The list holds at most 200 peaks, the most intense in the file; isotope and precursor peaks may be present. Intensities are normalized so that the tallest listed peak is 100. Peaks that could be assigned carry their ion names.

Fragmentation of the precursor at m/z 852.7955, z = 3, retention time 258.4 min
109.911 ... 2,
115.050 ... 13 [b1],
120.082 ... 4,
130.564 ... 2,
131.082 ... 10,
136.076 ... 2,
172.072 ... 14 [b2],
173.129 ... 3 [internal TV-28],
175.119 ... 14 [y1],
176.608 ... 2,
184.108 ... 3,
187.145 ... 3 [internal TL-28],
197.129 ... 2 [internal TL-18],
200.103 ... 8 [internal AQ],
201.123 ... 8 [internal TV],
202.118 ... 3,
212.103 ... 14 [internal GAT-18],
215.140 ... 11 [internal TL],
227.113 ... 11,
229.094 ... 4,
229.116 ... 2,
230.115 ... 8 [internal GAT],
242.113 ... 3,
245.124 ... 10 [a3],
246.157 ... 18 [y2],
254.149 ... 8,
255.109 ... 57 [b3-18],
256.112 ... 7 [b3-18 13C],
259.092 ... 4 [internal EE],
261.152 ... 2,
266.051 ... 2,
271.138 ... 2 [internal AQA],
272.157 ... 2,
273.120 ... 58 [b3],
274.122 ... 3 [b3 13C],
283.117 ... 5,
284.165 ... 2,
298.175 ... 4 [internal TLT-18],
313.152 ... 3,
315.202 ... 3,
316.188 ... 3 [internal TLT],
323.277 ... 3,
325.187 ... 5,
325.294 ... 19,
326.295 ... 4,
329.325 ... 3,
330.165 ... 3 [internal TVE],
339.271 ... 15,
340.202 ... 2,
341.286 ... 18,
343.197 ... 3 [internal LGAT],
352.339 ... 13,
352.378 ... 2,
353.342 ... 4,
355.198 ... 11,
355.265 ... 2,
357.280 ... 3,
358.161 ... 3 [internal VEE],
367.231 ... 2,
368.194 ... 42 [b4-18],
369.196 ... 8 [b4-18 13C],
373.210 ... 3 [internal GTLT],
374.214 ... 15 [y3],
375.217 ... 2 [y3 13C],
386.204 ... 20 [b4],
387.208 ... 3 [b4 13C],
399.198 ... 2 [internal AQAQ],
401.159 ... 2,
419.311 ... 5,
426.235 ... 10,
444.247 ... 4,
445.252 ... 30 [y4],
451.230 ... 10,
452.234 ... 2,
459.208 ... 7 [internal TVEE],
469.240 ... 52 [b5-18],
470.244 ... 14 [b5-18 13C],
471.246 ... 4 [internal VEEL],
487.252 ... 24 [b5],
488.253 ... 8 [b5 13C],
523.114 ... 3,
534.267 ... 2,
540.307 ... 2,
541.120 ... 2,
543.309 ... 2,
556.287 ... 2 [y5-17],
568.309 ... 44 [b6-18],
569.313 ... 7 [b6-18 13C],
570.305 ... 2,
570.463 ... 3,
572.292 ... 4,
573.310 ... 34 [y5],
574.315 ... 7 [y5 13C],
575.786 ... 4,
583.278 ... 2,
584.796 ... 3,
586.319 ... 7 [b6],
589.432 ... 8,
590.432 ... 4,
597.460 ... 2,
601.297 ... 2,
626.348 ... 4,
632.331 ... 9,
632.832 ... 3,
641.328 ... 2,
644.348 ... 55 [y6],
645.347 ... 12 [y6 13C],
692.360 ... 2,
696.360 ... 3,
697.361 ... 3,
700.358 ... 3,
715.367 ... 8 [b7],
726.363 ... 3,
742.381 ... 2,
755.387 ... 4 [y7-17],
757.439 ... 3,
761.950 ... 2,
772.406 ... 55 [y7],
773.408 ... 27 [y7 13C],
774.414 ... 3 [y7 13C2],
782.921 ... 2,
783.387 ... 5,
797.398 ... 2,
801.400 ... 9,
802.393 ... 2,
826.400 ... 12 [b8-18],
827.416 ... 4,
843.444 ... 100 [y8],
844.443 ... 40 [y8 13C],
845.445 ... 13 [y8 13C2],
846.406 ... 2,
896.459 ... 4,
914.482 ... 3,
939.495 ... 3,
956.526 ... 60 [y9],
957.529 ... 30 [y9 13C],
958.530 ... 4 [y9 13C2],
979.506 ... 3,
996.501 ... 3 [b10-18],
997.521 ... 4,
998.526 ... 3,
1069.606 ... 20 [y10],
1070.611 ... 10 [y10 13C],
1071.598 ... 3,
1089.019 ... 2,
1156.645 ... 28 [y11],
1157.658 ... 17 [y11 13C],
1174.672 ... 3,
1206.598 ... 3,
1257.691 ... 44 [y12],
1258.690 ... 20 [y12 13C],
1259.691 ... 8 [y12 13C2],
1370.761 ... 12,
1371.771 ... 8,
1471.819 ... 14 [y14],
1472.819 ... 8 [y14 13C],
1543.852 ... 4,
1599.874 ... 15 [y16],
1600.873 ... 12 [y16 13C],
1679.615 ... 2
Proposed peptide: [Carbamyl]-AGTLTVEELGATLTSLLAQAQAQAR
ID confidence: 0.99
Theoretical neutral mass: 2555.3555 Da
Intensity explained: 76%
Bond coverage: 21 of 24
Residues whose order the peaks leave open: E8-L9, G10-A11, T12-L13

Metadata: Sample organism: Homo sapiens. Sample details: material: cell line; strain: IGROV1CP. The proteins were cleaved with trypsin. Fragment ions were generated by HCD.